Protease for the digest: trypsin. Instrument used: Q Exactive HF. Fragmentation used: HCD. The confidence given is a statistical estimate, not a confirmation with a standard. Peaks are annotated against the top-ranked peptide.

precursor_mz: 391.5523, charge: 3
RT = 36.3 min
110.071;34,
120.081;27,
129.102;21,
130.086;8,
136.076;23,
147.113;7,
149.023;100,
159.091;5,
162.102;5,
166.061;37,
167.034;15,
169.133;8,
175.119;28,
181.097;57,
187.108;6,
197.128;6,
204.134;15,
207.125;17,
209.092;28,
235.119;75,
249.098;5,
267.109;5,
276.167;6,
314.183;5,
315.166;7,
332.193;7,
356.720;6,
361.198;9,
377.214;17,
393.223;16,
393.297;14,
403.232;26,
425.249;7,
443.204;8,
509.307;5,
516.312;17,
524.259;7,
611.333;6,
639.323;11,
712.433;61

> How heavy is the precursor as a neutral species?
1171.635 Da, from (m/z − 1.00728) × 3.

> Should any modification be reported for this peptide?
None.

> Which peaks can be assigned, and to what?
| m/z | ion |
|---|---|
| 110.071 | immonium H |
| 129.102 | y1-H2O |
| 130.086 | y1-NH3 |
| 147.113 | y1 |
| 187.108 | y2-NH3 |
| 204.134 | y2 |
| 209.092 | b2-H2O |
| 314.183 | y3-H2O |
| 315.166 | y3-NH3 |
| 332.193 | y3 |
| 356.720 | y7++ |
| 403.232 | y4 |
| 425.249 | y8++ |
| 443.204 | b4-H2O |
| 509.307 | internal-PVLAQ |
| 516.312 | y5 |
| 639.323 | b6-H2O |
| 712.433 | y7 |

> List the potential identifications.
1. EPPHPVLAQGK (prob. 0.99)